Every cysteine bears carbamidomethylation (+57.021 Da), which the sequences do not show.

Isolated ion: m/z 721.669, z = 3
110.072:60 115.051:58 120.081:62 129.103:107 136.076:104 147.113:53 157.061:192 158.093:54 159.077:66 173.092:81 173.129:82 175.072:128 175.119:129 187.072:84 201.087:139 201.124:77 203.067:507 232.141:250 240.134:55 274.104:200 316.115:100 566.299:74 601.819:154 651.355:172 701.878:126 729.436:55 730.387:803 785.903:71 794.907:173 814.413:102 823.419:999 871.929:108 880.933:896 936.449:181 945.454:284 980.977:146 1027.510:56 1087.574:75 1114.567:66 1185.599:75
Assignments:
| m/z | ion |
|---|---|
| 175.119 | y(1) |
| 232.141 | y(2) |
| 729.436 | y(6) |
| 566.299 | y(9)²⁺ |
| 601.819 | y(10)²⁺ |
| 651.355 | y(11)²⁺ |
| 701.878 | y(12)²⁺ |
| 730.387 | y(13)²⁺ |
| 794.907 | y(14)²⁺ |
| 823.419 | y(15)²⁺ |
| 880.933 | y(16)²⁺ |
| 945.454 | y(17)²⁺ |
| 980.977 | y(18)²⁺ |
| 203.067 | b(2) |
| 274.104 | b(3) |
| 158.093 | y(1)-NH3 |
| 1114.567 | y(9)-NH3 |
| 1185.599 | y(10)-NH3 |
| 785.903 | y(14)-H2O²⁺ |
| 814.413 | y(15)-H2O²⁺ |
| 871.929 | y(16)-H2O²⁺ |
| 936.449 | y(17)-H2O²⁺ |
| 175.072 | a(2) |
| 159.077 | internal GT |
| 173.092 | internal AE-CO |
| 173.129 | internal TV-CO |
| 187.072 | internal DA |
| 201.087 | internal AE |
| 201.124 | internal TV |
| 316.115 | internal DAE |
ID: SDAEDGEGTVASWELRVEGR
Conf.: secure
Modifications: none
Explained intensity: 89%
Cleavages seen: 13 of 19
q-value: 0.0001
Source protein: SWI/SNF-related matrix-associated actin-dependent regulator of chromatin subfamily D member 1 (SMARCD1, Q96GM5)
Observed mass: 2161.985 Da
Residues whose order the peaks leave open: S1-D2, S12-E14, L15-E18

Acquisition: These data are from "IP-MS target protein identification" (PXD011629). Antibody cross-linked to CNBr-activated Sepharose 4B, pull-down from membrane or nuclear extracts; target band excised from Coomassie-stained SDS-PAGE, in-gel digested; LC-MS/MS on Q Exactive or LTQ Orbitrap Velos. Sample details: material: SDS-PAGE gel band of immunoprecipitate; treatment: immunoprecipitation with monoclonal antibody; extract: antibody pull-down, in-gel digest. Digested with trypsin. Precursors were fragmented using HCD.